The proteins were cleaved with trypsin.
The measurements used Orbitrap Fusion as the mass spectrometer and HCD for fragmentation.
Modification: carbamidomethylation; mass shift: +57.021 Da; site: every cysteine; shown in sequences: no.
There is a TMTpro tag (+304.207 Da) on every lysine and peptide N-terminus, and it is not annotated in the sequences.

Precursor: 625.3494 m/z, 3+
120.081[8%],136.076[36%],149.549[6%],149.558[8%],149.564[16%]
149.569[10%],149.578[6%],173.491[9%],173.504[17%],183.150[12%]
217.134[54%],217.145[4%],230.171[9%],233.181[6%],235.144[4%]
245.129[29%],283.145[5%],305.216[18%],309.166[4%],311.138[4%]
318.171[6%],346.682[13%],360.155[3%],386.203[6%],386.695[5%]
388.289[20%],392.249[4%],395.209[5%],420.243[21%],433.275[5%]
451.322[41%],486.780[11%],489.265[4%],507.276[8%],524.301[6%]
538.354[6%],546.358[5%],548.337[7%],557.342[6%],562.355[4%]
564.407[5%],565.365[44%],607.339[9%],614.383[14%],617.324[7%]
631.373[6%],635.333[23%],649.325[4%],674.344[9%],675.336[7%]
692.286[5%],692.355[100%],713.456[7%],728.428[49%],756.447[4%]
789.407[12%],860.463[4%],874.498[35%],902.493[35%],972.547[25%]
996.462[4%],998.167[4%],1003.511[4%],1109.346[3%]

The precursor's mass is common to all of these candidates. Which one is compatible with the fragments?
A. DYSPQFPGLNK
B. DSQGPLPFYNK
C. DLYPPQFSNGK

DSQGPLPFYNK, option B.

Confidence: 99%
Fragment matches: 120.081 -> imm. F | 136.076 -> imm. Y | 217.134 -> int. PF-CO | 245.129 -> int. PF | 283.145 -> int. FY-CO | 305.216 -> intact tag | 311.138 -> int. FY | 392.249 -> a1 | 420.243 -> b1 | 451.322 -> y1 | 486.780 -> y5++ | 489.265 -> b2-H2O | 507.276 -> b2 | 548.337 -> y2-NH3 | 565.365 -> y2 | 607.339 -> a3 | 617.324 -> b3-H2O | 635.333 -> b3 | 674.344 -> b4-H2O | 692.355 -> b4 | 728.428 -> y3 | 789.407 -> b5 | 874.498 -> a6 | 902.493 -> b6 | 972.547 -> y5